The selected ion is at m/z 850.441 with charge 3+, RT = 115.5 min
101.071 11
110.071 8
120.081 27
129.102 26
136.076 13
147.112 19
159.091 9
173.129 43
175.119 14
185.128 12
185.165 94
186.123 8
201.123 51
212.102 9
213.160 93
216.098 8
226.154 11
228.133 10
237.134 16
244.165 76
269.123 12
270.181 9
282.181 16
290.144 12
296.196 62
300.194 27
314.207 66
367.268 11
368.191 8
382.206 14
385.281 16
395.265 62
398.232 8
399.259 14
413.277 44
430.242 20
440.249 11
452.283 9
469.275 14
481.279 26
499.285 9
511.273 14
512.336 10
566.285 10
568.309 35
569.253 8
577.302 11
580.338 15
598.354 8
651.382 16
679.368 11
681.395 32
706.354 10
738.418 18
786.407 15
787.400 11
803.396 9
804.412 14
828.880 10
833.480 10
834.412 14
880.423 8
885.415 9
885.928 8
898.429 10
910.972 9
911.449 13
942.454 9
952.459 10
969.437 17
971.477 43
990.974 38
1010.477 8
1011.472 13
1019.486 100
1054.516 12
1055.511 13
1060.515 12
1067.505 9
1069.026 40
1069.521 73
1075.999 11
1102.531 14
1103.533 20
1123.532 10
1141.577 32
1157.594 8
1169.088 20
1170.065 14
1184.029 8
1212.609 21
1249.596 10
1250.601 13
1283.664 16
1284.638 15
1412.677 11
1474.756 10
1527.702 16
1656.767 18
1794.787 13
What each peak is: 147.112 y1, 244.165 y2, 430.242 y3, 577.302 y4, 706.354 y5, 834.412 y6, 971.477 y7, 1141.577 y9, 1212.609 y10, 1283.664 y11, 1412.677 y12, 1527.702 y13, 1656.767 y14, 828.880 y14^2, 885.415 y15^2, 942.454 y16^2, 990.974 y17^2, 1019.486 y18^2, 1069.026 y19^2, 1169.088 y21^2, 213.160 b2, 314.207 b3, 413.277 b4, 512.336 b5, 1060.515 b20^2, 129.102 y1-H2O, 226.154 y2-H2O, 1010.477 y18-H2O^2, 296.196 b3-H2O, 395.265 b4-H2O, 185.165 a2, 385.281 a4, 173.129 internal-VT-CO, 201.123 internal-VT, 212.102 internal-PN, 228.133 internal-NL, 237.134 internal-VH, 269.123 internal-GPN, 282.181 internal-VTV-H2O, 300.194 internal-VTV, 368.191 internal-VGPN, 382.206 internal-GPNL, 399.259 internal-VTVV, 569.253 internal-PNLED, 101.071 Q immonium, 110.071 H immonium, 120.081 F immonium, 159.091 W immonium, 1069.521 y19^2 13C
Ranking: {"IVTVVGPNLEDEAAAVHQEFWPK": "very strong, 99%"}
Calculated monoisotopic mass: 2548.2962 Da; Measured neutral mass: 2548.301 Da

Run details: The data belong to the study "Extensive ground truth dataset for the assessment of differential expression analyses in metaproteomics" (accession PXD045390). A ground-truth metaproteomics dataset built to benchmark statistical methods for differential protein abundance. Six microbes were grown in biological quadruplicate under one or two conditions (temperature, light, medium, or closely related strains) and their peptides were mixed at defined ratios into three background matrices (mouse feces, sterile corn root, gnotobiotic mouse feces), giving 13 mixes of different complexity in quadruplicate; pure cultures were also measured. The protease here was trypsin. Note that the data were acquired on Orbitrap Exploris 480 with HCD fragmentation.